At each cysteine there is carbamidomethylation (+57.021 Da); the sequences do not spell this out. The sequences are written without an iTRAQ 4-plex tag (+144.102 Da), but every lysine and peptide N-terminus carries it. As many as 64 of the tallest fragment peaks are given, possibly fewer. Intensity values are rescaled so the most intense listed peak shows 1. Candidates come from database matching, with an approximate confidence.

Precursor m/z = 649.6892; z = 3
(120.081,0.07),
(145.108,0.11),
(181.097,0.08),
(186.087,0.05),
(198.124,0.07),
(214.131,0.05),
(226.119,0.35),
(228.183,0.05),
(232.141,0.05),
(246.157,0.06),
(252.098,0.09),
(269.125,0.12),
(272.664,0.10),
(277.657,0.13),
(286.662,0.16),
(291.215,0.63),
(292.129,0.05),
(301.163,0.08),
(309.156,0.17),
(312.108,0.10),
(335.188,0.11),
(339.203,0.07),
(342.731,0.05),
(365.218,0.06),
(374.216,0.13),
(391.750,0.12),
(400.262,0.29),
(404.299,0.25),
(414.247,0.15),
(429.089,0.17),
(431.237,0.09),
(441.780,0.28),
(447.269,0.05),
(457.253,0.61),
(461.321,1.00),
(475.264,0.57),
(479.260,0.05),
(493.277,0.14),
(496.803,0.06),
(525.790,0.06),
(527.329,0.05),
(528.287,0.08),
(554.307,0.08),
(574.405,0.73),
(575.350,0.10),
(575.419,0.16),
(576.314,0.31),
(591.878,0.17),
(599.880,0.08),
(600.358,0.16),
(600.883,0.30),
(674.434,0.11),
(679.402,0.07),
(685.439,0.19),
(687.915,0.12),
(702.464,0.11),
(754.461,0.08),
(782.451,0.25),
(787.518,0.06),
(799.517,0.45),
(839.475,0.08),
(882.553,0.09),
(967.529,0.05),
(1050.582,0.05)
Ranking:
* TQTPPLGQT(ph)PQLGLK: confident, 99%
Modifications: phosphorylation on T9
Error: -1.2 ppm
From protein: Eukaryotic translation initiation factor 4 gamma 2 (EIF4G2, P78344)
Protein's organism: Homo sapiens
Precursor neutral mass: 1946.046 Da
Stretches of unproven order: P4-L6
Annotation:
* 291.215 = y1+
* 404.299 = y2+
* 461.321 = y3+
* 574.405 = y4+
* 702.464 = y5+
* 799.517 = y6+
* 400.262 = y6++
* 246.157 = b1+
* 374.216 = b2+
* 475.264 = b3+
* 782.451 = b6+
* 839.475 = b7+
* 967.529 = b8+
* 685.439 = y5-NH3+
* 391.750 = y6-NH3++
* 882.553 = y7-H3PO4+
* 441.780 = y7-H3PO4++
* 687.915 = y12-H3PO4++
* 457.253 = b3-H2O+
* 554.307 = b4-H2O+
* 447.269 = a3+
* 754.461 = a6+
* 186.087 = int. GQ
* 198.124 = int. PQ-CO
* 226.119 = int. PQ
* 339.203 = int. PQL
* 365.218 = int. PPLG
* 493.277 = int. PPLGQ
* 145.108 = whole tag

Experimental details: Sample origin: Homo sapiens. Conditions of this sample: strain: HCT116; material: cells; extract: IMAC phosphopeptide enrichment; itraq mix: metastatic clone (116, 117) and non-metastatic parent clone (114, 115). Protease for the digest: trypsin. Mass spectrometer used: LTQ Orbitrap Velos.